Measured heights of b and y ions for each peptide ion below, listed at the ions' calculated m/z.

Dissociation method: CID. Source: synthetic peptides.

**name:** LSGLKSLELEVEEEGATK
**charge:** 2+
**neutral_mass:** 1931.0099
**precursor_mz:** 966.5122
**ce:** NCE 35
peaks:
m/z 319.198 intensité 31 = y3
m/z 371.229 intensité 103 = b4
m/z 376.219 intensité 134 = y4
m/z 471.287 intensité 21 = b9^2
m/z 499.324 intensité 134 = b5
m/z 505.262 intensité 134 = y5
m/z 535.808 intensité 21 = b10^2
m/z 552.775 intensité 31 = y10^2
m/z 585.342 intensité 21 = b11^2
m/z 586.356 intensité 144 = b6
m/z 617.296 intensité 31 = y11^2
m/z 634.304 intensité 237 = y6
m/z 673.838 intensité 10 = y12^2
m/z 699.440 intensité 186 = b7
m/z 714.385 intensité 21 = b13^2
m/z 763.347 intensité 289 = y7
m/z 778.906 intensité 21 = b14^2
m/z 781.401 intensité 392 = y14^2
m/z 807.417 intensité 21 = b15^2
m/z 828.483 intensité 340 = b8
m/z 837.943 intensité 41 = y15^2
m/z 862.415 intensité 423 = y8
m/z 866.454 intensité 299 = y16^2
m/z 893.459 intensité 62 = b17^2
m/z 909.970 intensité 186 = y17^2
m/z 941.567 intensité 289 = b9
m/z 991.458 intensité 340 = y9
m/z 1070.609 intensité 227 = b10
m/z 1104.542 intensité 577 = y10
m/z 1169.678 intensité 217 = b11
m/z 1233.584 intensité 536 = y11
m/z 1298.720 intensité 124 = b12
m/z 1346.669 intensité 412 = y12
m/z 1427.763 intensité 82 = b13
m/z 1433.701 intensité 1000 = y13
m/z 1556.805 intensité 93 = b14
m/z 1561.796 intensité 134 = y14
m/z 1613.827 intensité 31 = b15
m/z 1684.864 intensité 72 = b16
m/z 1785.912 intensité 31 = b17

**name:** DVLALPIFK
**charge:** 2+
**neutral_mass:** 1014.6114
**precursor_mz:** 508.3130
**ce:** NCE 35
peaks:
m/z 215.103 intensité 430 = b2
m/z 294.181 intensité 100 = y2
m/z 328.187 intensité 320 = b3
m/z 399.224 intensité 370 = b4
m/z 401.265 intensité 410 = y7^2
m/z 450.799 intensité 10 = y8^2
m/z 504.318 intensité 30 = y4
m/z 617.402 intensité 430 = y5
m/z 688.439 intensité 610 = y6
m/z 722.445 intensité 20 = b7
m/z 801.523 intensité 1000 = y7
m/z 869.513 intensité 30 = b8

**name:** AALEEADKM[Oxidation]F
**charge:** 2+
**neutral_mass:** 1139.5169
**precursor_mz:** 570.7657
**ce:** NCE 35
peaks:
m/z 166.086 intensité 60 = y1
m/z 256.166 intensité 90 = b3
m/z 313.122 intensité 220 = y2
m/z 314.144 intensité 40 = y5^2
m/z 385.208 intensité 160 = b4
m/z 414.709 intensité 60 = b8^2
m/z 441.217 intensité 140 = y3
m/z 443.187 intensité 50 = y7^2
m/z 488.226 intensité 1000 = b9^2
m/z 499.729 intensité 420 = y8^2
m/z 514.251 intensité 230 = b5
m/z 535.247 intensité 110 = y9^2
m/z 556.244 intensité 230 = y4
m/z 585.288 intensité 90 = b6
m/z 627.281 intensité 270 = y5
m/z 700.315 intensité 230 = b7
m/z 756.323 intensité 340 = y6
m/z 828.410 intensité 670 = b8
m/z 885.366 intensité 230 = y7
m/z 975.445 intensité 550 = b9
m/z 998.450 intensité 60 = y8